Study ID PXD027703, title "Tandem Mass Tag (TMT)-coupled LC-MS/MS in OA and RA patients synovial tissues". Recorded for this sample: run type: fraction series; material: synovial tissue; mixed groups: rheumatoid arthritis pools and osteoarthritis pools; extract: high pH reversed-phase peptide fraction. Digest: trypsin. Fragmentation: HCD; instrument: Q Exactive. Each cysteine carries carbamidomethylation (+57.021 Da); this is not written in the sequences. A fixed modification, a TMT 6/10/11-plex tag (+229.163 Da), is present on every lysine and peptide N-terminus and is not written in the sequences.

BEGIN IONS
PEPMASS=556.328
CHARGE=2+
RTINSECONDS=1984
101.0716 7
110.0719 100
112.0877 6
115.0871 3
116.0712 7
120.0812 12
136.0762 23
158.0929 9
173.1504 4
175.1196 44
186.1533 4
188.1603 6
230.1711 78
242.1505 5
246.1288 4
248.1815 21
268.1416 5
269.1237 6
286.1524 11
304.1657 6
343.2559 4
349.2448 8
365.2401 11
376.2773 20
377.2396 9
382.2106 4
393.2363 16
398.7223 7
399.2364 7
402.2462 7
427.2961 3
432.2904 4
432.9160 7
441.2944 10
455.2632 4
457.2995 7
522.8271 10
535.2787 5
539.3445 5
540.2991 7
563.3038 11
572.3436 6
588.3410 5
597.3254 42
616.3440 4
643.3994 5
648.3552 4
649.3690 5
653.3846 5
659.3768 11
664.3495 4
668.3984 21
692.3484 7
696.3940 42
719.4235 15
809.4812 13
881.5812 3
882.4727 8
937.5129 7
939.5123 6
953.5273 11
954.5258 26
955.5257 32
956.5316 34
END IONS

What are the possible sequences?
1. YFGVLQR 0.99

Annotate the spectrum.
175.1196 [y1] | 719.4235 [y6] | 393.2363 [b1] | 540.2991 [b2] | 597.3254 [b3] | 696.3940 [b4] | 809.4812 [b5] | 158.0929 [y1-NH3] | 286.1524 [y2-NH3] | 399.2364 [y3-NH3] | 365.2401 [a1] | 668.3984 [a4] | 304.1657 [internal FGV] | 101.0716 [Q immonium] | 112.0877 [R-NH3 immonium] | 120.0812 [F immonium] | 136.0762 [Y immonium] | 230.1711 [cleaved tag]

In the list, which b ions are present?
b1, b2, b3, b4 and b5.

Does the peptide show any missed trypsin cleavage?
No, none.